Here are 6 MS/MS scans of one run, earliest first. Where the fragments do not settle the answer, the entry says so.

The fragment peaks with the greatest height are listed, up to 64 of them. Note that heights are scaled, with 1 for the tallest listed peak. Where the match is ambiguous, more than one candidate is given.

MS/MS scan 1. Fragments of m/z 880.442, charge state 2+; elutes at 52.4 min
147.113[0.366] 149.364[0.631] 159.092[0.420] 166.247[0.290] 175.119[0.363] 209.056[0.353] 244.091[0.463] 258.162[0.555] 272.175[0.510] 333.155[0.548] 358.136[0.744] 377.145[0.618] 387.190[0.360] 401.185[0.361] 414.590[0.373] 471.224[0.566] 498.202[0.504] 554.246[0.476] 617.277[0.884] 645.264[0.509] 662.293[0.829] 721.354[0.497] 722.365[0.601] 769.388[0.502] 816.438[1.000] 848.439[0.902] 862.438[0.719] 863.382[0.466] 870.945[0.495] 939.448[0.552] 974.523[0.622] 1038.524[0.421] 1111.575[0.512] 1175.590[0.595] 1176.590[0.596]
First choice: ENNILHVTDTGIGM[+15.9949]TK as its M+1 isotope
Certainty: probable
Interpreted peaks:
147.113[0.366] [y1] 149.364[0.631] [?] 159.092[0.420] [?] 166.247[0.290] [?] 175.119[0.363] [?] 209.056[0.353] [?] 244.091[0.463] [b2] 258.162[0.555] [?] 272.175[0.510] [?] 333.155[0.548] [?] 358.136[0.744] [b3] 377.145[0.618] [?] 387.190[0.360] [internal DTGI] 401.185[0.361] [?] 414.590[0.373] [?] 471.224[0.566] [b4] 498.202[0.504] [?] 554.246[0.476] [?] 617.277[0.884] [?] 645.264[0.509] [?] 662.293[0.829] [?] 721.354[0.497] [b6] 722.365[0.601] [?] 769.388[0.502] [?] 816.438[1.000] [?] 848.439[0.902] [?] 862.438[0.719] [?] 863.382[0.466] [?] 870.945[0.495] [precursor-H2O++] 939.448[0.552] [y9] 974.523[0.622] [y10-CH4SO] 1038.524[0.421] [y10] 1111.575[0.512] [y11-CH4SO] 1175.590[0.595] [y11] 1176.590[0.596] [y11 isotope]

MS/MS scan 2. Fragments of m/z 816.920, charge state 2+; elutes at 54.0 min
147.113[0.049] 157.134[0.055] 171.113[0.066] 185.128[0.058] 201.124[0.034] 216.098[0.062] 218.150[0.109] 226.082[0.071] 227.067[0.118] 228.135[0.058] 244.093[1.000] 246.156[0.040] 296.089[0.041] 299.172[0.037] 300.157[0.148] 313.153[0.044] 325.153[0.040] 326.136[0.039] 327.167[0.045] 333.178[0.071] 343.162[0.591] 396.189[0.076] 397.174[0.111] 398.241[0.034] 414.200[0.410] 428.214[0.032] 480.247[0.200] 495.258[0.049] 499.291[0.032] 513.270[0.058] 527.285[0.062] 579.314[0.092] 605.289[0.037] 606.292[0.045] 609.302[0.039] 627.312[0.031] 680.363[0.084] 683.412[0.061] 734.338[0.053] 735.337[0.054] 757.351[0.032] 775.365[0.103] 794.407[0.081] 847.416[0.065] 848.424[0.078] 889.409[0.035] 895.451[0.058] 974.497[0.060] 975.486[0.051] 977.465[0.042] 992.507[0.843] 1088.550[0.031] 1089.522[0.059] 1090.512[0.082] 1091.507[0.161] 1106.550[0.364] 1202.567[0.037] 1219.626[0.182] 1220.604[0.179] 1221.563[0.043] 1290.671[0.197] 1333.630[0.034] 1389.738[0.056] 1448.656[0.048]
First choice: N[+0.9840]QVALNPTNTVFDAK
Certainty: uncertain
Other possibilities: NQ[+0.9840]VALNPTNTVFDAK [uncertain]
Interpreted peaks (best match):
147.113[0.049] [y1] 157.134[0.055] [internal AL-CO] 171.113[0.066] [internal VA] 185.128[0.058] [internal AL] 201.124[0.034] [y2-NH3] 216.098[0.062] [a2] 218.150[0.109] [y2] 226.082[0.071] [b2-H2O] 227.067[0.118] [b2-NH3] 228.135[0.058] [internal QV] 244.093[1.000] [b2] 246.156[0.040] [?] 296.089[0.041] [?] 299.172[0.037] [internal QVA] 300.157[0.148] [?] 313.153[0.044] [internal NPT] 325.153[0.040] [b3-H2O] 326.136[0.039] [b3-NH3] 327.167[0.045] [?] 333.178[0.071] [y3] 343.162[0.591] [b3] 396.189[0.076] [b4-H2O] 397.174[0.111] [b4-NH3] 398.241[0.034] [internal VALN] 414.200[0.410] [b4] 428.214[0.032] [?] 480.247[0.200] [y4] 495.258[0.049] [?] 499.291[0.032] [a5] 513.270[0.058] [internal PTNTV] 527.285[0.062] [b5] 579.314[0.092] [y5] 605.289[0.037] [?] 606.292[0.045] [?] 609.302[0.039] [?] 627.312[0.031] [?] 680.363[0.084] [y6] 683.412[0.061] [?] 734.338[0.053] [?] 735.337[0.054] [?] 757.351[0.032] [?] 775.365[0.103] [?] 794.407[0.081] [y7] 847.416[0.065] [?] 848.424[0.078] [?] 889.409[0.035] [?] 895.451[0.058] [y8] 974.497[0.060] [y9-H2O] 975.486[0.051] [y9-NH3] 977.465[0.042] [?] 992.507[0.843] [y9] 1088.550[0.031] [?] 1089.522[0.059] [y10-NH3] 1090.512[0.082] [?] 1091.507[0.161] [?] 1106.550[0.364] [y10] 1202.567[0.037] [?] 1219.626[0.182] [y11] 1220.604[0.179] [?] 1221.563[0.043] [?] 1290.671[0.197] [y12] 1333.630[0.034] [?] 1389.738[0.056] [y13] 1448.656[0.048] [?]

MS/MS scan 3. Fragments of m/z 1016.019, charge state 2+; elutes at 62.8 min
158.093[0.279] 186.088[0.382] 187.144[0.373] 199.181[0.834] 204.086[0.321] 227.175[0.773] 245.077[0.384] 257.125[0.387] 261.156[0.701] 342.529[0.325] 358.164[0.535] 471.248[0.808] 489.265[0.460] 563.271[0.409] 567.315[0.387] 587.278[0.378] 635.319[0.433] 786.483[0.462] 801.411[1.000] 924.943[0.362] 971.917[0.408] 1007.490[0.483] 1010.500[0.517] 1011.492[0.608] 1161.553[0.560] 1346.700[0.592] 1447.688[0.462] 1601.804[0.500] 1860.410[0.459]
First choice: ILEDLGAQM[+15.9949]EEALILDNK
Certainty: probable
Interpreted peaks:
158.093[0.279] [?] 186.088[0.382] [?] 187.144[0.373] [?] 199.181[0.834] [a2] 204.086[0.321] [?] 227.175[0.773] [b2] 245.077[0.384] [?] 257.125[0.387] [internal GAQ] 261.156[0.701] [y2] 342.529[0.325] [?] 358.164[0.535] [internal LED] 471.248[0.808] [b4] 489.265[0.460] [y4] 563.271[0.409] [?] 567.315[0.387] [?] 587.278[0.378] [?] 635.319[0.433] [?] 786.483[0.462] [y7] 801.411[1.000] [?] 924.943[0.362] [?] 971.917[0.408] [?] 1007.490[0.483] [precursor-NH3++] 1010.500[0.517] [?] 1011.492[0.608] [?] 1161.553[0.560] [?] 1346.700[0.592] [?] 1447.688[0.462] [y13] 1601.804[0.500] [?] 1860.410[0.459] [?]

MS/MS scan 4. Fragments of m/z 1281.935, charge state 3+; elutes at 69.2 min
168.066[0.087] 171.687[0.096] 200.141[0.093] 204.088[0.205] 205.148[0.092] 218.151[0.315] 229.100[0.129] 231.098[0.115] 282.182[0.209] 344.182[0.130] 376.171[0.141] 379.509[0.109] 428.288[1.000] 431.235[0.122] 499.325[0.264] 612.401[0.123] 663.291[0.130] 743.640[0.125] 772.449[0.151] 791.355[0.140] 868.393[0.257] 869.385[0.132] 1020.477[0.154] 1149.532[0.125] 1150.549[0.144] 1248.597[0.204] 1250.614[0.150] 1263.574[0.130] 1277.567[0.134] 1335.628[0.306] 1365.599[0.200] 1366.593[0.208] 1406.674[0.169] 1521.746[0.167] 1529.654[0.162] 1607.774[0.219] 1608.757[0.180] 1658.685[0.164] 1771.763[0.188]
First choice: DATPMFVMGVNHTSYAGQDIVSNASC[+57.0215]TTNC[+57.0215]LAPIAK as its M+2 isotope
Certainty: uncertain
Other possibilities: DATPMFVMGVNHTSYAGQDIVSN[+0.9840]ASC[+57.0215]TTNC[+57.0215]LAPIAK as its M+1 isotope [outside chance]; DATPMFVMGVN[+0.9840]HTSYAGQDIVSNASC[+57.0215]TTNC[+57.0215]LAPIAK as its M+1 isotope [outside chance]
Interpreted peaks (best match):
168.066[0.087] [?] 171.687[0.096] [?] 200.141[0.093] [y2-H2O] 204.088[0.205] [?] 205.148[0.092] [?] 218.151[0.315] [y2] 229.100[0.129] [internal PM] 231.098[0.115] [?] 282.182[0.209] [internal LAP] 344.182[0.130] [?] 376.171[0.141] [internal PMF] 379.509[0.109] [?] 428.288[1.000] [y4] 431.235[0.122] [?] 499.325[0.264] [y5] 612.401[0.123] [y6] 663.291[0.130] [b6] 743.640[0.125] [?] 772.449[0.151] [y7] 791.355[0.140] [?] 868.393[0.257] [?] 869.385[0.132] [?] 1020.477[0.154] [?] 1149.532[0.125] [?] 1150.549[0.144] [?] 1248.597[0.204] [y11] 1250.614[0.150] [?] 1263.574[0.130] [?] 1277.567[0.134] [?] 1335.628[0.306] [y12] 1365.599[0.200] [?] 1366.593[0.208] [?] 1406.674[0.169] [y13] 1521.746[0.167] [?] 1529.654[0.162] [?] 1607.774[0.219] [y15] 1608.757[0.180] [?] 1658.685[0.164] [?] 1771.763[0.188] [?]

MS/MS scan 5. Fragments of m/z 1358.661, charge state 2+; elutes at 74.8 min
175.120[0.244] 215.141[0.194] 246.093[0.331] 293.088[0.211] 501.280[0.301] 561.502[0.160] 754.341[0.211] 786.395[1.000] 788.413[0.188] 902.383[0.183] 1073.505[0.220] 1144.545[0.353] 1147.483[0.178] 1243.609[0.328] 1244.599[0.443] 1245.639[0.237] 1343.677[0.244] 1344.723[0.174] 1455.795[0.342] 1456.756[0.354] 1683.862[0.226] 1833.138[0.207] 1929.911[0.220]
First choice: unknown

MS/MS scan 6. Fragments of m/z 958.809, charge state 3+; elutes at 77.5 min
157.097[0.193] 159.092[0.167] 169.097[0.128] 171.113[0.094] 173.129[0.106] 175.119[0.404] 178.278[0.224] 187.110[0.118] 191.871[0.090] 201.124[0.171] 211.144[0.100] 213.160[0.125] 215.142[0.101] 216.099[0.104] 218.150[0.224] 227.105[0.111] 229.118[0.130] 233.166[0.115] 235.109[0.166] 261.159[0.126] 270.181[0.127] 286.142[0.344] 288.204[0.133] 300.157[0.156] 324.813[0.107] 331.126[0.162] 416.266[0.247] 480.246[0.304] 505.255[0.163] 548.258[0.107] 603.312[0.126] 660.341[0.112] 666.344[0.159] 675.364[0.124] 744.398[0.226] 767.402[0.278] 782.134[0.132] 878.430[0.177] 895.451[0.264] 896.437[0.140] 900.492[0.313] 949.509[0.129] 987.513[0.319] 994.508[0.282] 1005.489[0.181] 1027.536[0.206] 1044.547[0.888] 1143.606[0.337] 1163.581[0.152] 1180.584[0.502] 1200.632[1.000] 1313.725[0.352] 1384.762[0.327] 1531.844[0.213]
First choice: GVLGYTEDAVVSQDFIGEVQTSVFDAK
Certainty: probable
Interpreted peaks:
157.097[0.193] [b2] 159.092[0.167] [?] 169.097[0.128] [?] 171.113[0.094] [?] 173.129[0.106] [?] 175.119[0.404] [?] 178.278[0.224] [?] 187.110[0.118] [?] 191.871[0.090] [?] 201.124[0.171] [y2-NH3] 211.144[0.100] [?] 213.160[0.125] [?] 215.142[0.101] [?] 216.099[0.104] [?] 218.150[0.224] [y2] 227.105[0.111] [?] 229.118[0.130] [?] 233.166[0.115] [?] 235.109[0.166] [?] 261.159[0.126] [?] 270.181[0.127] [b3] 286.142[0.344] [internal DAV] 288.204[0.133] [?] 300.157[0.156] [internal IGE] 324.813[0.107] [?] 331.126[0.162] [internal SQD] 416.266[0.247] [?] 480.246[0.304] [y4] 505.255[0.163] [?] 548.258[0.107] [?] 603.312[0.126] [?] 660.341[0.112] [?] 666.344[0.159] [y6] 675.364[0.124] [?] 744.398[0.226] [?] 767.402[0.278] [y7] 782.134[0.132] [?] 878.430[0.177] [y8-NH3] 895.451[0.264] [y8] 896.437[0.140] [?] 900.492[0.313] [?] 949.509[0.129] [?] 987.513[0.319] [?] 994.508[0.282] [?] 1005.489[0.181] [b10] 1027.536[0.206] [?] 1044.547[0.888] [?] 1143.606[0.337] [?] 1163.581[0.152] [?] 1180.584[0.502] [y11] 1200.632[1.000] [?] 1313.725[0.352] [?] 1384.762[0.327] [?] 1531.844[0.213] [?]

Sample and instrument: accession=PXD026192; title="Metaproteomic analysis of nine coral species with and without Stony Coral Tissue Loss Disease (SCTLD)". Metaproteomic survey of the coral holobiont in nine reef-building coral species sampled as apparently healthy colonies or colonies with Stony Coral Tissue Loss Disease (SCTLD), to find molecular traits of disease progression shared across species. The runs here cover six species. Conditions of this sample: organism: Diploria labyrinthiformis; material: coral nubbin (tissue with skeleton). The peptides result from digestion with trypsin. Mass spectrometer: Orbitrap Fusion Lumos.